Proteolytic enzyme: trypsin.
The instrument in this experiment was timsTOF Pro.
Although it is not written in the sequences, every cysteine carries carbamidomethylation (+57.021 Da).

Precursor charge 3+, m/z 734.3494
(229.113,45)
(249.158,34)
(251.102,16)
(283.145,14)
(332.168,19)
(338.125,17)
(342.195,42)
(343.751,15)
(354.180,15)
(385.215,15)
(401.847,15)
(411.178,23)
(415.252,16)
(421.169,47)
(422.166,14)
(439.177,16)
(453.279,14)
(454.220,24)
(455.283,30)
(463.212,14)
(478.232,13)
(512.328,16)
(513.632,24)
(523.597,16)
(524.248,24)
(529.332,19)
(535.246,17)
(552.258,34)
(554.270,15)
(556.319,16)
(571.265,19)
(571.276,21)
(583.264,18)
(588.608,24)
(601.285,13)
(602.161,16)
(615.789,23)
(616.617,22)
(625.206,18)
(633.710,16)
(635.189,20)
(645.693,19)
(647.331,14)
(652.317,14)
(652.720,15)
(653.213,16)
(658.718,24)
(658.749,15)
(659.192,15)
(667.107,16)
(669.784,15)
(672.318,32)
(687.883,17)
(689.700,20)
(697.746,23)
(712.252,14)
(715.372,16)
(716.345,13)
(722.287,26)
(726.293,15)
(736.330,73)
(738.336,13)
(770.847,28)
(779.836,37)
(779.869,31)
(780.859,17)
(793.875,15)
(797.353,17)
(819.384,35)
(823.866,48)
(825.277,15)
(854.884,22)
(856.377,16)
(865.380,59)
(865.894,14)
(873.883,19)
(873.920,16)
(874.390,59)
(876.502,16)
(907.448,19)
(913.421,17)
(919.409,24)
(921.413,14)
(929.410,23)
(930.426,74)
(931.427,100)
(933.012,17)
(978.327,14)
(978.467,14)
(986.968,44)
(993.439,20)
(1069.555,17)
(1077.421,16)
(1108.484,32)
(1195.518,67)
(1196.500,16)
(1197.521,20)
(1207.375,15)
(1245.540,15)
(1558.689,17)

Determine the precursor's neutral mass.
A neutral mass of 2200.026 Da follows from (m/z − 1.00728) × 3.

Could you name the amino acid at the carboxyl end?
K, lysine.

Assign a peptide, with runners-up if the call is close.
DLLLTSSYLSDSSFTGEHTK
Estimated confidence: near certain, 99%

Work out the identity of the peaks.
930.426 (y17++); 736.330 (y13++); 1195.518 (y11+); 865.380 (y16-NH3++); 229.113 (b2+); 986.968 (y18++); 342.195 (b3+); 779.836 (y14++); 819.384 (y7+); 1108.484 (y10+); 672.318 (y6+); 455.283 (b4+); 770.847 (y14-H2O++); 571.276 (y5+); 993.439 (y9+); 873.883 (y16++); 1558.689 (y14+); 556.319 (b5+); 415.252 (int LLTS); 439.177 (int TSSY); 385.215 (y3+); 978.467 (y18-NH3++); 921.413 (y17-H2O++)